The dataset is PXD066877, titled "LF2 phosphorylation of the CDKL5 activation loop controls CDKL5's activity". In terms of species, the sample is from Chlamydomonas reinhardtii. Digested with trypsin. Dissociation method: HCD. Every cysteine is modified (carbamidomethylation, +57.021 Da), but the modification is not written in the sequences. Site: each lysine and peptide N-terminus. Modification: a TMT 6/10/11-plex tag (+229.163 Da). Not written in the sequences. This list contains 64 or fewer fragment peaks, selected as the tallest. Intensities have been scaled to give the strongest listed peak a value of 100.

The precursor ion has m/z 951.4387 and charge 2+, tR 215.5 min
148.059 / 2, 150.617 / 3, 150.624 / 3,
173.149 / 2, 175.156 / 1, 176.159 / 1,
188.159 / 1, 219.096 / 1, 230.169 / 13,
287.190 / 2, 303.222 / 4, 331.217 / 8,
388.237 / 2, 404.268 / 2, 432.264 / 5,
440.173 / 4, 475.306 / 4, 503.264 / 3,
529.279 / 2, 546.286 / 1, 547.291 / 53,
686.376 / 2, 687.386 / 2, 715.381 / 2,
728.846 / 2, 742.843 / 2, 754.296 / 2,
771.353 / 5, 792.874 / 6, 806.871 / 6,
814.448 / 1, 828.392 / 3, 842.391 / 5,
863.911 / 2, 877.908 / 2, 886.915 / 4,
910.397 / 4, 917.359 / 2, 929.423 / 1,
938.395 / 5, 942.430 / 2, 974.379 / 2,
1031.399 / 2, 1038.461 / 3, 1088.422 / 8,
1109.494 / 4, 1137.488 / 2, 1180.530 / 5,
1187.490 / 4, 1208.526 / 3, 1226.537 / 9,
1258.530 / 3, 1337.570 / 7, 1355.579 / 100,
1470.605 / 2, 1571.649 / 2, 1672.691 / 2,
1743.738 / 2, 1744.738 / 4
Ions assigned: {"y1+": 148.06, "y2+": 219.10, "tag ion": 230.17, "a1+": 303.22, "b1+": 331.22, "a2+": 404.27, "b2+": 432.26, "b3-H2O+": 529.28, "b3+": 547.29, "a5+": 687.39, "b5+": 715.38, "y9+": 754.30, "b6+": 814.45, "y10+": 917.36, "prec-H2O++": 942.43, "y11+": 974.38, "y12+": 1031.40, "y13+": 1088.42, "y14+": 1187.49, "y15+": 1258.53, "y16-H2O+": 1337.57, "y16+": 1355.58, "y17+": 1470.61, "y18+": 1571.65}
Rank 1: TTDPAVGGGYGAGEGAAAE and a sodium ion in place of a proton (+21.982 Da), position not fixed by the fragments, 90%
Measured neutral mass: 1900.863 Da